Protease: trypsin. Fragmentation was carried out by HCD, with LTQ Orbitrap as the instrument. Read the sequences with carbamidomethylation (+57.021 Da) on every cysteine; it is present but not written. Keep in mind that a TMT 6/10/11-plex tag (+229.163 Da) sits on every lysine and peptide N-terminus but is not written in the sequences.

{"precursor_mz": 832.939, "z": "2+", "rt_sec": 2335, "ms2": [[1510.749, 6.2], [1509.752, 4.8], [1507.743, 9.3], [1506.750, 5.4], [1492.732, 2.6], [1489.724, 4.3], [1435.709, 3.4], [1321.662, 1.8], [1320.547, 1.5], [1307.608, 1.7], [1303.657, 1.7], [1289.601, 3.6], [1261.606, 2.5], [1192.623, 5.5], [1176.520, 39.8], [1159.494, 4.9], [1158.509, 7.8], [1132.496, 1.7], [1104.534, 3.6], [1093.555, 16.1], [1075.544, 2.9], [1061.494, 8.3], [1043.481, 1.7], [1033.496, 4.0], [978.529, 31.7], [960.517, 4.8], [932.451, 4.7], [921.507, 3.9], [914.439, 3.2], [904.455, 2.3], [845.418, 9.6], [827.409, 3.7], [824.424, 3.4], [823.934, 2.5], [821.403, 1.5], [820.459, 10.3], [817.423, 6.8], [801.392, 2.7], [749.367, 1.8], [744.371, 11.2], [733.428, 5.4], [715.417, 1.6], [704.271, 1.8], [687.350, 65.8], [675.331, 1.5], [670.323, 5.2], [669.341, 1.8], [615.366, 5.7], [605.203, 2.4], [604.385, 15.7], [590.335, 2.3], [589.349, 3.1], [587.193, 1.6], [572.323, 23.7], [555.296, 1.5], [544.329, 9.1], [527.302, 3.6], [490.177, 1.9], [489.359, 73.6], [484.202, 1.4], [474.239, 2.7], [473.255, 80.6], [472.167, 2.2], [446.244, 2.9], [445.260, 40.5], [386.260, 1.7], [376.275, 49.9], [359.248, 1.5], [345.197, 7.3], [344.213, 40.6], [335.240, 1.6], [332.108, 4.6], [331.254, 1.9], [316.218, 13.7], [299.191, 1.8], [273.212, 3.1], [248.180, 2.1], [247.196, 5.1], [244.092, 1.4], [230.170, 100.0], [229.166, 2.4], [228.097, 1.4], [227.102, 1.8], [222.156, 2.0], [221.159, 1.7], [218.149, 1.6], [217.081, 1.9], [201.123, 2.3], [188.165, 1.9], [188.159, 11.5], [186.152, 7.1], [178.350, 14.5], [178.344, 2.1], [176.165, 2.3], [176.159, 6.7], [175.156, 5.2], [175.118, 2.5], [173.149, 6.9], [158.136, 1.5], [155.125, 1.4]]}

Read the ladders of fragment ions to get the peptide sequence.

In neutral form, the 2+ precursor at m/z 832.939 has a mass of 1663.863 Da.

The y-ion series, read from the C-terminus, with a start of 19.018 (water plus a proton):
y1 376.275: +357.257 = K(+229.16)
y2 489.359: +113.084 = L/I
y3 604.385: +115.026 = D
y4 733.428: +129.043 = E
y5 820.459: +87.031 = S
y6 921.507: +101.048 = T
y7 978.529: +57.022 = G
y8 1093.555: +115.026 = perhaps D
y9 1192.623: +99.068 = V
y10 1321.662: +129.039 = E
Subtracting the last y ion from MH+: 343.21 = N with the terminal +229.16

The b series goes from the N-terminus, and its starting value is a proton (1.007):
b1 344.213: +343.206 = N with the terminal +229.16
b2 473.255: +129.042 = E
b3 572.323: +99.068 = V
b4 687.350: +115.027 = perhaps D
b5 744.371: +57.021 = G
b6 845.418: +101.047 = T
b7 932.451: +87.033 = S
b8 1061.494: +129.043 = E
b9 1176.520: +115.026 = D
b10 1289.601: +113.081 = L/I
Remaining mass between the last b ion and MH+ - H2O: 357.26 = K(+229.16)

Reading, N- to C-terminus: NEV<115.027>GTSEDLK (unresolved stretches are given as masses). I and L are not distinguished.

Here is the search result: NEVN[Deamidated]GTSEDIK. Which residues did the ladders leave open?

N[Deamidated] accounts for the 115.027 gap (calc. 115.027).
Peptide mass: 1663.867 Da (calculated).

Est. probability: 99%
Fragment assignments: 376.275 -> y1; 489.359 -> y2; 604.385 -> y3; 733.428 -> y4; 820.459 -> y5; 921.507 -> y6; 978.529 -> y7; 1093.555 -> y8; 1192.623 -> y9; 1321.662 -> y10; 344.213 -> b1; 473.255 -> b2; 572.323 -> b3; 687.350 -> b4; 744.371 -> b5; 845.418 -> b6; 932.451 -> b7; 1061.494 -> b8; 1176.520 -> b9; 1289.601 -> b10; 359.248 -> y1-NH3; 715.417 -> y4-H2O; 960.517 -> y7-H2O; 1075.544 -> y8-H2O; 1303.657 -> y10-H2O; 555.296 -> b3-NH3; 669.341 -> b4-H2O; 670.323 -> b4-NH3; 827.409 -> b6-H2O; 914.439 -> b7-H2O; 1043.481 -> b8-H2O; 1158.509 -> b9-H2O; 1159.494 -> b9-NH3; 316.218 -> a1; 445.260 -> a2; 544.329 -> a3; 817.423 -> a6; 904.455 -> a7; 1033.496 -> a8; 1261.606 -> a10; 823.934 -> precursor-H2O²⁺; 824.424 -> precursor-NH3²⁺; 217.081 -> internal SE; 332.108 -> internal SED; 230.170 -> intact tag